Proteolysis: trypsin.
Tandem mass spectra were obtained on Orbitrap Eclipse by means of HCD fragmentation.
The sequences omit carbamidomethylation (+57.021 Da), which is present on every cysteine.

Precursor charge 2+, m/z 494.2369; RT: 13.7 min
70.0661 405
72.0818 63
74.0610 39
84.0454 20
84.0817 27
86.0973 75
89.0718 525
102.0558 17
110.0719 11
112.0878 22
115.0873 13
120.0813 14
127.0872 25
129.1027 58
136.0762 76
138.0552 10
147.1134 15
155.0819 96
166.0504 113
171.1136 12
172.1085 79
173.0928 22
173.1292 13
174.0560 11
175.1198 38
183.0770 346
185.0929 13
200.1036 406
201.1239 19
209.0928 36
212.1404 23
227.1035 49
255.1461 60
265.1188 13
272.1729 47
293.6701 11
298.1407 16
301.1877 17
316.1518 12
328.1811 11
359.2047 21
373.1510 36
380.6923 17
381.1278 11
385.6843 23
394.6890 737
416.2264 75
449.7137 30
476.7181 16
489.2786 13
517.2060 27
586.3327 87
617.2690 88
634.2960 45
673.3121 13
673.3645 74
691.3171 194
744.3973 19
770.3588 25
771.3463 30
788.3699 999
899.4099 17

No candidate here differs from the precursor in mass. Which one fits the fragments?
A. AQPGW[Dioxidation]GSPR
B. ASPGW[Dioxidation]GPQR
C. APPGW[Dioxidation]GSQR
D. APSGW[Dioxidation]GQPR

Answer: A
Number of matched b and y ions: 9 for A, 1 for B, 1 for C and 2 for D.

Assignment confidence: 90%
Fragment matches: 175.1198 -> y1, 272.1729 -> y2, 359.2047 -> y3, 416.2264 -> y4, 634.2960 -> y5, 691.3171 -> y6, 788.3699 -> y7, 394.6890 -> y7²⁺, 200.1036 -> b2, 255.1461 -> y2-NH3, 617.2690 -> y5-NH3, 673.3121 -> y6-H2O, 770.3588 -> y7-H2O, 771.3463 -> y7-NH3, 385.6843 -> y7-H2O²⁺, 899.4099 -> y8-NH3, 449.7137 -> y8-H2O²⁺, 183.0770 -> b2-NH3, 172.1085 -> a2, 127.0872 -> int(PG-CO), 155.0819 -> int(PG), 185.0929 -> int(SP), 373.1510 -> int(PGW[Dioxidation]), 517.2060 -> int(PGW[Dioxidation]GS), 70.0661 -> imm. P, 84.0454 -> imm. Q-NH3, 112.0878 -> imm. R-NH3